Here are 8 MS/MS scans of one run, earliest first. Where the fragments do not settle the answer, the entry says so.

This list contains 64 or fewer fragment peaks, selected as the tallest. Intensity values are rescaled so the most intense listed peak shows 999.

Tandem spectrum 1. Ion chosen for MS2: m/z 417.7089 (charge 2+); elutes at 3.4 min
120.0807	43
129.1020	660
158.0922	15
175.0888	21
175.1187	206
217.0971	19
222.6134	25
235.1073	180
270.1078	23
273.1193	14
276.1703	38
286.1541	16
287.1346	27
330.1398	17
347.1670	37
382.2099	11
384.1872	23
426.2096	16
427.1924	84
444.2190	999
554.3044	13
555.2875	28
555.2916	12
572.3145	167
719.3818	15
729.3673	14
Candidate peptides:
  DFKPGDR (prob. 0.90)
Formula: C36H55N11O12
Theoretical neutral mass: 833.4032 Da
Share of listed intensity explained: 71%
Fragment ions: imm(F) at 120.0807 | y1-NH3 at 158.0922 | y1 at 175.1187 | y4++ at 222.6134 | a2 at 235.1073 | internal PGD at 270.1078 | y2-NH3 at 273.1193 | internal FK at 276.1703 | y3-NH3 at 330.1398 | y3 at 347.1670 | y4-H2O at 426.2096 | y4-NH3 at 427.1924 | y4 at 444.2190 | y5-H2O at 554.3044 | y5-NH3 at 555.2875 | y5 at 572.3145 | y6 at 719.3818

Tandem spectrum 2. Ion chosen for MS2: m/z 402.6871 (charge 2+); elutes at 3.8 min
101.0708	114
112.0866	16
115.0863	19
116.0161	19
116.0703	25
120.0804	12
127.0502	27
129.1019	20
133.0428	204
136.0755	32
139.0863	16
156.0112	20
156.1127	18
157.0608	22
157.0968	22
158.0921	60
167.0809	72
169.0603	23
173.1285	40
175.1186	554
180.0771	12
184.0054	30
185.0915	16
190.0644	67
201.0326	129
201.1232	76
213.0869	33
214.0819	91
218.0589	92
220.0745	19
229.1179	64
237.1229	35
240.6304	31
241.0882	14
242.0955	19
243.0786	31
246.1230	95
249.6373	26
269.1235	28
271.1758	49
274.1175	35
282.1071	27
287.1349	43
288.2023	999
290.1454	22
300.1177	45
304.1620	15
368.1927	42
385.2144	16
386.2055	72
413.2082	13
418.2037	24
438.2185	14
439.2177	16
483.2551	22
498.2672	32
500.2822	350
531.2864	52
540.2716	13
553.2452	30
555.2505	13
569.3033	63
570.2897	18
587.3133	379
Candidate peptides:
  GC(+57.02)SPDIR (prob. 0.40)
  GC(+57.02)SPDLR (prob. 0.05)
These differ only by I and L, which have the same mass.
Fragment ions (first sequence): imm(R-NH3) at 112.0866 | imm(C(cam)) at 133.0428 | internal SP-CO at 157.0968 | y1-NH3 at 158.0921 | internal SP-H2O at 167.0809 | y1 at 175.1186 | internal SP at 185.0915 | a2 at 190.0644 | internal DI-CO at 201.1232 | internal PD at 213.0869 | b2 at 218.0589 | internal DI at 229.1179 | y2-NH3 at 271.1758 | internal SPD-H2O at 282.1071 | y2 at 288.2023 | internal SPD at 300.1177 | y3-H2O at 385.2144 | y3-NH3 at 386.2055 | y4-NH3 at 483.2551 | y4 at 500.2822 | y5-H2O at 569.3033 | y5-NH3 at 570.2897 | y5 at 587.3133

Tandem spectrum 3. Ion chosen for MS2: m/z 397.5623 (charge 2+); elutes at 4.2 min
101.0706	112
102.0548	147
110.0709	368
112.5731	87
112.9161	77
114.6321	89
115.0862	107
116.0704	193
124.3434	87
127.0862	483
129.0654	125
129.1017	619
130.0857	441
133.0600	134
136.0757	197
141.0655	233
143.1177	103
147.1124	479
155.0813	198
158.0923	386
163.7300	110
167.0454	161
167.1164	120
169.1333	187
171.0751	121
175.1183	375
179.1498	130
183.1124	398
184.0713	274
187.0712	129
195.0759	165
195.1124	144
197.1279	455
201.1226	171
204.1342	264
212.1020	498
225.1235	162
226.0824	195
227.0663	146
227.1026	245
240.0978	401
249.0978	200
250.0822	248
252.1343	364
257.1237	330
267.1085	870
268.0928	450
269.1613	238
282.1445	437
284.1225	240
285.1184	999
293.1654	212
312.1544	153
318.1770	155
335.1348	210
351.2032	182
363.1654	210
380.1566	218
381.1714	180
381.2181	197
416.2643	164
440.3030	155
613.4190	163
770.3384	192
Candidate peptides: unidentified

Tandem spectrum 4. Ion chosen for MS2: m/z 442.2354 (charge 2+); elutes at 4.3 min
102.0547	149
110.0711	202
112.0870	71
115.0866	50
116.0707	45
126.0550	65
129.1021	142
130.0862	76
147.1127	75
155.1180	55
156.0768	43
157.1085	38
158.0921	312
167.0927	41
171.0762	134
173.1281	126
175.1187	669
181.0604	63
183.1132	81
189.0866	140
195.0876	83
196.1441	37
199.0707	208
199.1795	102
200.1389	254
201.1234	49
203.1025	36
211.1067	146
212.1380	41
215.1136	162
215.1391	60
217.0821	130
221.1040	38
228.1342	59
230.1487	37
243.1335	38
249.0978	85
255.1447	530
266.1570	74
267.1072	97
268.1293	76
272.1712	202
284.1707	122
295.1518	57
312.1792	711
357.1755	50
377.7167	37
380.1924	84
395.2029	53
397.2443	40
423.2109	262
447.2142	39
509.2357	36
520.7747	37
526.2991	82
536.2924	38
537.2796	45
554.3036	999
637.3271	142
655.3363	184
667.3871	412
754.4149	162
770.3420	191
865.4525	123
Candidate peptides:
  ESLIEHR (prob. 0.80)
Fragment ions: a1 at 102.0547 | imm(H) at 110.0711 | imm(R-NH3) at 112.0870 | y1-H2O at 157.1085 | y1-NH3 at 158.0921 | internal SL-CO at 173.1281 | y1 at 175.1187 | internal SL-H2O at 183.1132 | a2 at 189.0866 | b2-H2O at 199.0707 | internal SL at 201.1234 | internal IE-CO at 215.1391 | b2 at 217.0821 | internal IE at 243.1335 | internal EH-H2O at 249.0978 | internal EH at 267.1072 | y2-NH3 at 295.1518 | y2 at 312.1792 | y6++ at 377.7167 | internal IEH at 380.1924 | y3-H2O at 423.2109 | y4-H2O at 536.2924 | y4-NH3 at 537.2796 | y4 at 554.3036 | y5 at 667.3871 | y6 at 754.4149

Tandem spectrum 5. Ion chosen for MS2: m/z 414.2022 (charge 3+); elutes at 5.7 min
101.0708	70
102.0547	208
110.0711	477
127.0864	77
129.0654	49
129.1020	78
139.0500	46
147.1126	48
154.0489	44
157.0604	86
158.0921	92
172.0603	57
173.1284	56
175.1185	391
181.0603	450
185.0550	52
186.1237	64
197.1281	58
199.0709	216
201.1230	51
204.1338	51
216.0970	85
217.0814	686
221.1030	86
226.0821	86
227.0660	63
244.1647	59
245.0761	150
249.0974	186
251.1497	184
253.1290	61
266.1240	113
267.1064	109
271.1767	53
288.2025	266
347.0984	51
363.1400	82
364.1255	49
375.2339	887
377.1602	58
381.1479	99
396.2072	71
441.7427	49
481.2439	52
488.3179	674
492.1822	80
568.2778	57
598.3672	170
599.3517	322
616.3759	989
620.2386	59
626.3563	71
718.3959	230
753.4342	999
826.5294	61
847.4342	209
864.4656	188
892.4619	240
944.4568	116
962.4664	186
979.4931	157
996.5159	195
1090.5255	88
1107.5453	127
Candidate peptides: unknown

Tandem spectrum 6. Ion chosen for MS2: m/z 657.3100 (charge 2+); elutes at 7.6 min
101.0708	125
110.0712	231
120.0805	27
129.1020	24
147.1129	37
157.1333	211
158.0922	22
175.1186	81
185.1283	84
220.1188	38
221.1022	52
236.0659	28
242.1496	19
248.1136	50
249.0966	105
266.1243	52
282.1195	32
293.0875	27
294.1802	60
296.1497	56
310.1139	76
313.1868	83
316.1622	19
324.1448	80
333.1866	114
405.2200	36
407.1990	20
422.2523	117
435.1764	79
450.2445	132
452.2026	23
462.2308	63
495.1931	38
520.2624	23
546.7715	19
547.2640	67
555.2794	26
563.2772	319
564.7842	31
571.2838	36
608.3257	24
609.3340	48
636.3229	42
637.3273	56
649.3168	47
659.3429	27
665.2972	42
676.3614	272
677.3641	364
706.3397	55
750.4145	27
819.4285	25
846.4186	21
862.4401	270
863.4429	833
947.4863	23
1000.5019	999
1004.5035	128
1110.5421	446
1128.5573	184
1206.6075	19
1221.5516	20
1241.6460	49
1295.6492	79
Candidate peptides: no peptide assigned
Several fragments fit a peptide of similar m/z: AIQHWLTESAR (2+, m/z 656.34): y1 at 175.1186 | b2 at 185.1283 | b3 at 313.1868 | y3 at 333.1866 | b4 at 450.2445 | y4 at 462.2308 | y5 at 563.2772 | b5 at 636.3229 | y6 at 676.3614 | y7 at 862.4401

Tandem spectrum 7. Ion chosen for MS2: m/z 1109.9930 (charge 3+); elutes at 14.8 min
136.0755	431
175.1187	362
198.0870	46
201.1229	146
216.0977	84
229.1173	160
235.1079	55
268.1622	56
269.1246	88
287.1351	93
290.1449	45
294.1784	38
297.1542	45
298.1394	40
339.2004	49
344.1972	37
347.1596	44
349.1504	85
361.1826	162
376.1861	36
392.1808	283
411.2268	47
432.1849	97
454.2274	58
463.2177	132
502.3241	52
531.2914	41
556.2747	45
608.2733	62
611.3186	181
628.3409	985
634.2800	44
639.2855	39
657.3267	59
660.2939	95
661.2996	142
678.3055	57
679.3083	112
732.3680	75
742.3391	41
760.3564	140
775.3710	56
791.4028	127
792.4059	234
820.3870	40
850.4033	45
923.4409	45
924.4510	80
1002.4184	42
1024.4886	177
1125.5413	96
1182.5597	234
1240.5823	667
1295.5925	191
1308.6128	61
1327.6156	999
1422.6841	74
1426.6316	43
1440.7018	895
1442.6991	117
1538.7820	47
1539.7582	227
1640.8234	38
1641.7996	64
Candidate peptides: unknown

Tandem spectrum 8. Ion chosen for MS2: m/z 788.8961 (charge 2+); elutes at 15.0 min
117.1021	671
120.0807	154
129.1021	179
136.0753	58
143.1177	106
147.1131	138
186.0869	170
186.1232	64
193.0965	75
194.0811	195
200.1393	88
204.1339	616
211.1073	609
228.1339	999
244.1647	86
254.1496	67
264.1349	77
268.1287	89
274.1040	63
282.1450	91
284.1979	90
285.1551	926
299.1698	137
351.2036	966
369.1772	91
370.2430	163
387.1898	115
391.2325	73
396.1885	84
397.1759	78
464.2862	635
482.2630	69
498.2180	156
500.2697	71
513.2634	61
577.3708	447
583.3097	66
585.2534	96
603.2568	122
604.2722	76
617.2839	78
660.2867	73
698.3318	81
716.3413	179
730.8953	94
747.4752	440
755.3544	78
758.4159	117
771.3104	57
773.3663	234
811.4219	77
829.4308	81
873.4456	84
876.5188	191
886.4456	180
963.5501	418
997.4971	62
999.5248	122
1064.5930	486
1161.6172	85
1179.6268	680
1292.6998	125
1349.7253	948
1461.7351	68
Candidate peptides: no confident match

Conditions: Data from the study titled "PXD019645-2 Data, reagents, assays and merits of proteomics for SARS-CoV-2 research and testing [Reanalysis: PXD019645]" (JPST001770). Proteins were subjected to digestion with trypsin. The experiment used Orbitrap Fusion Lumos as its mass spectrometer.